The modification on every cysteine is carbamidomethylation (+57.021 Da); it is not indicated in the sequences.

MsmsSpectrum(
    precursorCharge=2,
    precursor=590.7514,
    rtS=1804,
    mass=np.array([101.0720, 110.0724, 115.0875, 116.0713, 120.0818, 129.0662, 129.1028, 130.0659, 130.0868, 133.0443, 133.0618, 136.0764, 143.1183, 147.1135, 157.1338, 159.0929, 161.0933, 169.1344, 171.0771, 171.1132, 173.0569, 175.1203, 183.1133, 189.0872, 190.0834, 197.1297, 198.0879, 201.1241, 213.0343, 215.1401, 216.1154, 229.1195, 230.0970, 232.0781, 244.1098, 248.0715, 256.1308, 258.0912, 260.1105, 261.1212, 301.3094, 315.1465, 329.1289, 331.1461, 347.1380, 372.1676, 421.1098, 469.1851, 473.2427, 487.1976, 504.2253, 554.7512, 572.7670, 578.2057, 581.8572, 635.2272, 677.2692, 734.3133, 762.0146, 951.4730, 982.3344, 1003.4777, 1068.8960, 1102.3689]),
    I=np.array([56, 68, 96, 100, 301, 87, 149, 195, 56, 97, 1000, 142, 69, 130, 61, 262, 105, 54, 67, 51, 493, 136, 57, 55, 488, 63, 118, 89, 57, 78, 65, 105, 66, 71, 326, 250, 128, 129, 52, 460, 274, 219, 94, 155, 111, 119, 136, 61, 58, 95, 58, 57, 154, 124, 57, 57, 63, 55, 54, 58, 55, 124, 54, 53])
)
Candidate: SCVCAVGWAGN 0.99
Molecular formula: C48H73N15O16S2
Termini: one end was not made by the enzyme
Order taken from the database: S1-C2, C4-A5
Peak annotations:
immonium C(cam) 133.0443
y_1+ 133.0618
immonium W 159.0929
y_2-NH3+ 173.0569
y_2+ 190.0834
b_2+ 248.0715
y_3+ 261.1212
GWA internal 315.1465
b_3-H2O+ 329.1289
VCA internal 331.1461
b_3+ 347.1380
GWAG internal 372.1676
y_5-NH3+ 487.1976
y_5+ 504.2253
b_5+ 578.2057
b_6+ 677.2692
b_7+ 734.3133

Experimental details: Source species: Homo sapiens. Conditions of this sample: material: explant culture medium; clinical group: normal (Collins grade 0-1); treatment: mechanical injury + TNF-alpha/IL-6/sIL-6R; dose: 60% strain impact; 25 ng/mL TNF-alpha + 50 ng/mL IL-6 + 250 ng/mL sIL-6R; time: pooled medium days 3-21; medium: low-glucose phenol red-free DMEM. The protein sample was treated with trypsin for digestion. Fragmentation was carried out by HCD, with Q Exactive HF-X as the instrument.